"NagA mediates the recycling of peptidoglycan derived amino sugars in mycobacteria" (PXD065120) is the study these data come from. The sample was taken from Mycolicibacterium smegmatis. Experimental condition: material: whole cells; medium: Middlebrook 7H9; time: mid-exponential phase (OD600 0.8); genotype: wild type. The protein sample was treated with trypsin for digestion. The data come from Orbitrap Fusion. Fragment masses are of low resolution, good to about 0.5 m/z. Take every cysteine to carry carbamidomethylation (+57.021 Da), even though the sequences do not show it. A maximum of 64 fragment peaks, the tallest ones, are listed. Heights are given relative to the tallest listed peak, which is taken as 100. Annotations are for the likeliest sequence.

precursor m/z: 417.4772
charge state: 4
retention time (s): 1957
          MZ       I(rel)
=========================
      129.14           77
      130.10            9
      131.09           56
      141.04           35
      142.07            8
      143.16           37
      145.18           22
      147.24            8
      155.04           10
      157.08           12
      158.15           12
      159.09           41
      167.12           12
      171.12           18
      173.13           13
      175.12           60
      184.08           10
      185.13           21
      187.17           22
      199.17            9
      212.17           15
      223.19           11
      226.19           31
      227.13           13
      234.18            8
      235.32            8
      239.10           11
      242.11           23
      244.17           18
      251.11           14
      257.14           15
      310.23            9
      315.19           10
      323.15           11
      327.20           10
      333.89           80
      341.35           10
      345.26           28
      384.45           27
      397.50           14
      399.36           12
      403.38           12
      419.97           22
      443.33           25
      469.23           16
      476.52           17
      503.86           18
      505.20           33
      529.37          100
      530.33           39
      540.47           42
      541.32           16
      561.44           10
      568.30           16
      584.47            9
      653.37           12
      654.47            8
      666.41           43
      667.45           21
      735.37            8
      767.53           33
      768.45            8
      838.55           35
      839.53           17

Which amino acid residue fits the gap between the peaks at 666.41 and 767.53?
The spacing of 101.12 matches threonine (T), whose residue mass is 101.05.

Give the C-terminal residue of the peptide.
The residue is arginine (R).

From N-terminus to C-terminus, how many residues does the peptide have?
Number of residues: 17.

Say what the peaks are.
175.12 = y1 +R; 345.26 = y3 +AV; 529.37 = y5 +LA; 666.41 = y6 +H; 333.89 = y6^2; 767.53 = y7 +T; 384.45 = y7^2; 838.55 = y8 +A; 419.97 = y8^2; 476.52 = y9^2 +I; 505.20 = y10^2 +G; 540.47 = y11^2 +A; 159.09 = b2 +GT; 158.15 = y1-NH3; 257.14 = y2-NH3; 212.17 = b3-H2O; 131.09 = a2; 173.13 = y3^2 or b4^2; 327.20 = b4-H2O or y3-H2O; 530.33 = y5 M+1; 667.45 = y6 M+1; 768.45 = y7 M+1; 839.53 = y8 M+1

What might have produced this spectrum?
GTADDKAGIATHLAAVR (almost certain)

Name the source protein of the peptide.
Peptidase M20 (MSMEI_4635, I7GE21), residues 116 to 132; it is shared, with other genes numbering 1.